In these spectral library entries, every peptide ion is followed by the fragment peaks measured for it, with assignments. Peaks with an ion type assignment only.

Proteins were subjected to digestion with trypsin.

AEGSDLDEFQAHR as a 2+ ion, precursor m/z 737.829
  '260.088','4' internal-GSD
  '345.140','8' b4
  '383.210','22' y3
  '389.132','5' internal-EGSD
  '460.159','9' b5
  '499.729','7' y8-NH3(2+)
  '637.786','14' y11(2+)
  '658.338','39' y5
  '787.387','46' y6
  '902.416','100' y7
  '1015.515','50' y8
  '1130.520','33' y9
  '1217.566','20' y10
  '1274.562','60' y11
Estimated confidence: near certain